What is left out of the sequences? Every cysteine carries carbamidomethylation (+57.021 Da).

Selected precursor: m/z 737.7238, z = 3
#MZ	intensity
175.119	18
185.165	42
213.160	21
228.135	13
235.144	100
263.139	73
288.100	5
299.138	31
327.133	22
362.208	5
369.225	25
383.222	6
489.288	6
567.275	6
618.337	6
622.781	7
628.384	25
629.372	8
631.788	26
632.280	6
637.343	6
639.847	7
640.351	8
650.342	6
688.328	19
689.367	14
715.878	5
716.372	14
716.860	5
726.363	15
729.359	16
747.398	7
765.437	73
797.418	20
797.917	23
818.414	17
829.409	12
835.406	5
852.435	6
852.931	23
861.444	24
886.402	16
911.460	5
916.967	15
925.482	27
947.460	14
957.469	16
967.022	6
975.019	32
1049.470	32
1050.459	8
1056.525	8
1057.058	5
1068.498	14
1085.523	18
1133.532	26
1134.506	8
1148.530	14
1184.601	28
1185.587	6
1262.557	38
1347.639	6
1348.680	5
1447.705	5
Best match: VYVQQTVDRLEDHPIRDK
Probability: 90%
Modified residues: none
Chemical formula: C96H155N29O31
Calculated mass: 2210.1444 Da
Precursor error: +2.3 ppm
Share of listed intensity explained: 43%
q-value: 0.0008
Protein's organism: Dreissena polymorpha
Measured neutral mass: 2210.150 Da
Peak assignments:
- a2, 235.144
- b2, 263.139
- b3, 362.208
- y6^2, 383.222
- b5, 618.337
- y5, 628.384
- y10^2, 639.847
- y10^2 isotope, 640.351
- y16^3, 650.342
- y6, 765.437
- y13^2, 797.418
- y13^2 isotope, 797.917
- y14-18^2, 852.435
- y14-17^2, 852.931
- y14^2, 861.444
- y15-17^2, 916.967
- y15^2, 925.482
- y16^2, 975.019
- y17^2, 1056.525

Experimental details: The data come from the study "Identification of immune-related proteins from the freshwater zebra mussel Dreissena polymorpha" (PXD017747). The sample under study is from Dreissena polymorpha. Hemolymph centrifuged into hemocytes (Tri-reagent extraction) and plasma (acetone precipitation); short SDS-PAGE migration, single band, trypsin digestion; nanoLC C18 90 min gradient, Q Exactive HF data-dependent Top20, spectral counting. Protein cleavage by trypsin. Spectrometer: Q Exactive HF.